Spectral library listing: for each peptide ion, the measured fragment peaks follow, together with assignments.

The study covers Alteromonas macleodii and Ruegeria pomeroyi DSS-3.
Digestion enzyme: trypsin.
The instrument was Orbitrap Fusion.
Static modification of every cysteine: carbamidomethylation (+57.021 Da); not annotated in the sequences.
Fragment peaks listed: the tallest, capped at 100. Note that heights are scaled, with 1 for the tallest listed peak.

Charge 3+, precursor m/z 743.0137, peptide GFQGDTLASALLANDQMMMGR
158.093[0.03] [y(1)-NH3]
159.092[0.03]
165.102[0.04]
169.097[0.03]
175.119[0.07] [y(1)]
177.102[0.18] [a(2)]
185.128[0.03]
186.087[0.03]
197.129[0.04]
201.123[0.07]
205.097[0.08] [b(2)]
214.155[0.03]
215.139[0.02]
229.118[0.06]
232.140[0.12] [y(2)]
233.165[0.03]
242.150[0.27]
244.092[0.03]
246.156[0.06]
256.145[0.11]
276.135[0.15]
277.117[0.06]
284.139[0.25]
297.155[0.04]
298.140[0.03]
301.114[0.04] [internal QGD]
302.150[0.03]
315.167[0.06]
325.187[0.03]
333.155[0.03] [b(3)]
333.192[0.14]
343.199[0.03] [internal LASA]
344.196[0.03]
355.234[0.03]
361.223[0.07]
363.180[0.09] [y(3)]
375.199[0.02]
376.189[0.02]
389.219[0.05]
410.240[0.05]
412.231[0.04]
428.250[0.08]
430.245[1.00]
442.747[0.04]
443.246[0.05]
474.267[0.04]
494.221[0.12] [y(4)]
500.252[0.02]
505.227[0.06]
517.278[0.04]
539.278[0.03]
541.329[0.02]
543.328[0.12]
557.315[0.03]
587.358[0.05]
618.314[0.03]
625.260[0.11] [y(5)]
651.381[0.03]
656.413[0.03]
669.394[0.03]
685.367[0.03]
703.373[0.02]
716.394[0.05]
717.392[0.05]
736.292[0.04] [y(6)-NH3]
753.319[0.13] [y(6)]
767.451[0.04]
784.472[0.07]
787.429[0.03]
788.436[0.03]
816.461[0.03]
839.425[0.03]
868.342[0.08] [y(7)]
869.333[0.03]
883.545[0.06]
884.485[0.11]
885.487[0.11]
926.506[0.03]
930.429[0.04] [b(10)-H2O]
936.480[0.03]
944.524[0.05]
948.459[0.03]
965.355[0.04] [y(8)-NH3]
970.573[0.20]
982.388[0.18] [y(8)]
1036.405[0.06] [y(9)-NH3]
1043.516[0.03] [b(11)-H2O]
1053.427[0.27] [y(9)]
1061.527[0.03] [b(11)]
1081.610[0.05]
1098.629[0.11]
1114.559[0.03]
1149.492[0.03] [y(10)-NH3]
1166.508[0.12] [y(10)]
1168.504[0.04]
1245.699[0.07]
1279.602[0.03] [y(11)]
1280.599[0.03] [y(11) iso1]
1293.582[0.03]
1438.669[0.02]
Certainty: 0.99

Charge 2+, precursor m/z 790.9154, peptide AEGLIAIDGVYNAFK
157.133[0.05]
171.113[0.05]
172.071[0.05]
173.056[0.12]
173.092[0.16] [a(2)]
185.128[0.09]
185.165[0.04]
186.123[0.04]
187.071[0.05]
199.180[0.04]
201.087[0.42] [b(2)]
213.087[0.11]
213.160[0.04]
226.154[0.05]
242.149[0.04]
243.133[0.07]
244.165[0.30]
253.191[0.05]
258.108[1.00] [b(3)]
269.088[0.12]
269.149[0.07]
271.140[0.04]
272.124[0.08] [internal DGV]
278.113[0.07]
282.145[0.04] [internal EGL-H2O]
284.196[0.13] [internal GLI]
287.098[0.88]
294.181[0.11] [y(2)]
298.212[0.04] [internal LIA]
300.154[0.12] [internal EGL]
312.155[0.17]
315.202[0.17]
323.135[0.04]
325.187[0.10]
326.169[0.11]
341.145[0.19]
342.203[0.06]
343.160[0.04]
343.197[0.61] [a(4)]
349.151[0.09] [internal YNA]
353.181[0.08] [b(4)-H2O]
355.234[0.10] [internal GLIA]
356.217[0.09]
357.175[0.04] [internal AIDG]
358.172[0.29]
365.218[0.11] [y(3)]
367.234[0.04]
369.138[0.04]
371.192[0.41] [b(4)]
383.192[0.19]
386.167[0.50]
395.233[0.05]
397.205[0.06]
413.241[0.05] [internal EGLI]
414.230[0.04]
414.271[0.13]
428.252[0.05]
439.256[0.07]
440.213[0.15]
442.229[0.13]
455.287[0.08]
456.291[0.13]
457.238[0.05]
462.236[0.05] [y(4)-NH3]
466.266[0.06] [b(5)-H2O]
468.212[0.10]
469.300[0.04]
479.261[0.20] [y(4)]
484.276[0.08] [b(5)]
485.233[0.14]
496.278[0.07]
505.241[0.04]
510.292[0.04]
527.320[0.06] [a(6)]
555.313[0.08] [b(6)]
583.808[0.04]
598.320[0.04]
603.240[0.04]
620.264[0.07]
625.306[0.07]
626.351[0.51]
628.365[0.04]
642.324[0.26] [y(5)]
727.362[0.04]
733.351[0.04]
738.398[0.06]
739.434[0.18]
741.388[0.04] [y(6)]
798.414[0.31] [y(7)]
804.388[0.06]
852.519[0.14]
913.441[0.37] [y(8)]
981.561[0.21]
1026.524[0.32] [y(9)]
1080.539[0.04] [y(10)-NH3]
1094.645[0.35]
1097.561[0.63] [y(10)]
1193.716[0.20]
1210.646[0.29] [y(11)]
1380.749[0.04] [y(13)]
Certainty: 0.99